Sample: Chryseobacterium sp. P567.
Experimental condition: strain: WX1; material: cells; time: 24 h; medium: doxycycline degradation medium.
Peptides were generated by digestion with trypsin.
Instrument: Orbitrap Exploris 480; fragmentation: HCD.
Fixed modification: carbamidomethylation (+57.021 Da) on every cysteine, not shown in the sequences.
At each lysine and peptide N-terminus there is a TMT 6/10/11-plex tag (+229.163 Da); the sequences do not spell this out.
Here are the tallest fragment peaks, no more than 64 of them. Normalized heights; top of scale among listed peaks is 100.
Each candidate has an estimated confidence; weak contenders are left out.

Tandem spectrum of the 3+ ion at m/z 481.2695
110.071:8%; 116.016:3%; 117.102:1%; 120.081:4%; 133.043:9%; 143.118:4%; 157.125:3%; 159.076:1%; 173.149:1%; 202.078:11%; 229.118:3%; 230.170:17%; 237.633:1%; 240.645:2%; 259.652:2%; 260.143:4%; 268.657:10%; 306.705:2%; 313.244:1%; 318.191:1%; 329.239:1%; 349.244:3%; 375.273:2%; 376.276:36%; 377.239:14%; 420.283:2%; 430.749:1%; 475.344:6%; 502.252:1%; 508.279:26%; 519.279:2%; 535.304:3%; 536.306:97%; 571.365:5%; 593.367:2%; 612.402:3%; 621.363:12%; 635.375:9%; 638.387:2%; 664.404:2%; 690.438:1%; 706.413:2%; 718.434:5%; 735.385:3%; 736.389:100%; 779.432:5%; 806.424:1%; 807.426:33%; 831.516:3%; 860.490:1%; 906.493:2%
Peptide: FMLDAVCK - near certain, 99%
Monoisotopic mass: 1440.7875 Da; Error: -0.6 ppm; Bonds covered: 7 of 7; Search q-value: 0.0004; Observed mass: 1440.787 Da; Specificity: one end was not made by the enzyme
Fragment matches:
ion	m/z
b4	736.389
y2	536.306
y1	376.276
b5	807.426
b2	508.279
tag ion	230.170
b1	377.239
b3	621.363
y2++	268.657
imm(C(cam))	133.043
y3	635.375
a5	779.432
y2-NH3++	260.143
imm(F)	120.081
a1	349.244
internal-LD	229.118
b6	906.493
y2-NH3	519.279
a3	593.367
y4	706.413
y3++	318.191